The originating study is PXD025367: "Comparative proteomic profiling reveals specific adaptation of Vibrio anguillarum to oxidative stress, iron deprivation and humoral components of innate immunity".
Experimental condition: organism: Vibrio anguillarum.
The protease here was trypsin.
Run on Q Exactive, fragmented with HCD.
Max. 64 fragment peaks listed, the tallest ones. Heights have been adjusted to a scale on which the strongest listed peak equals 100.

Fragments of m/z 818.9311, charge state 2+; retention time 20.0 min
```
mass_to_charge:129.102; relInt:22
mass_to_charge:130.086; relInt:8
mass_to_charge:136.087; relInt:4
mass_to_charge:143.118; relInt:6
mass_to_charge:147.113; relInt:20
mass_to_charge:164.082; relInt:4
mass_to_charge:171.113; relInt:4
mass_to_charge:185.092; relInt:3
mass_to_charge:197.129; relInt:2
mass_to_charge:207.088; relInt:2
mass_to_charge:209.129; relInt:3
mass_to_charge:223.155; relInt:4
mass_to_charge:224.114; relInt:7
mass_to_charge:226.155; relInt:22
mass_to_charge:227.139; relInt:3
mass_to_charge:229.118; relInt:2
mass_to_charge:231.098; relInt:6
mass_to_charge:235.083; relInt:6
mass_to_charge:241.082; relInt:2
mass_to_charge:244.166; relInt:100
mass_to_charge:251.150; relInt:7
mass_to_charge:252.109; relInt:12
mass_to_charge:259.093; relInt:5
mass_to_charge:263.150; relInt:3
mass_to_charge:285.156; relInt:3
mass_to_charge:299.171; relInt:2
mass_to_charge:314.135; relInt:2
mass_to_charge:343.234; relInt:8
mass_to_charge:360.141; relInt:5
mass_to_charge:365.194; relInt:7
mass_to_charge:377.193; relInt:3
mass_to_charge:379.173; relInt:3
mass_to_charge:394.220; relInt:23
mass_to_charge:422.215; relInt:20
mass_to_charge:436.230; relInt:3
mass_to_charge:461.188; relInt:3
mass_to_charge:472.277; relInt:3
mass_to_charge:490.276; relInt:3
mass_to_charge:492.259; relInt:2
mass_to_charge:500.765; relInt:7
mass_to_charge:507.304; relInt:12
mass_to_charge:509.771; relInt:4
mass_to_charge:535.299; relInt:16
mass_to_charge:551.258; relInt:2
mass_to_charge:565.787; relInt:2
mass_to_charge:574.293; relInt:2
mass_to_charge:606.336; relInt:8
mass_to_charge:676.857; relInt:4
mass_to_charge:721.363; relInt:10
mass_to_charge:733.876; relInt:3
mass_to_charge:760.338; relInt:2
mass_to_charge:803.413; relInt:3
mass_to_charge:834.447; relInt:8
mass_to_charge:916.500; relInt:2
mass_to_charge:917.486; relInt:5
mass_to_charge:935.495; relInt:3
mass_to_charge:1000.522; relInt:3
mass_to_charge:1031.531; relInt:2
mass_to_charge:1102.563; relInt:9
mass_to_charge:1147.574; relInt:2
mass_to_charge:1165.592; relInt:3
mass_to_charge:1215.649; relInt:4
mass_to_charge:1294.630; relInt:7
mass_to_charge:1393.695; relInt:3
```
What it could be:
* AVNHLADLTTEEVPK, very strong, 99%
Theoretical neutral mass: 1635.8468 Da; Error: +0.5 ppm; Matched intensity: 88%; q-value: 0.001; Neutral mass: 1635.848 Da; Specificity: one end was not made by the enzyme; Residues whose order the peaks leave open: A1-V2, T10-E11
Ion assignments: 147.113: y1; 244.166: y2; 343.234: y3; 472.277: y4; 803.413: y7; 916.500: y8; 1031.531: y9; 1102.563: y10; 1215.649: y11; 676.857: y12^2; 733.876: y13^2; 171.113: b2; 285.156: b3; 422.215: b4; 535.299: b5; 606.336: b6; 721.363: b7; 834.447: b8; 935.495: b9; 1165.592: b11; 1294.630: b12; 1393.695: b13; 129.102: y1-18; 130.086: y1-17; 226.155: y2-18; 227.139: y2-17; 917.486: b9-18; 509.771: b10-18^2; 1147.574: b11-18; 574.293: b11-18^2; 143.118: a2; 394.220: a4; 507.304: a5; 197.129: int. VP; 223.155: int. HL-28; 224.114: int. NH-28; 229.118: int. DL; 231.098: int. TE; 241.082: int. EE-18; 251.150: int. HL; 252.109: int. NH; 259.093: int. EE; 360.141: int. TEE; 365.194: int. NHL; 436.230: int. NHLA; 461.188: int. TTEE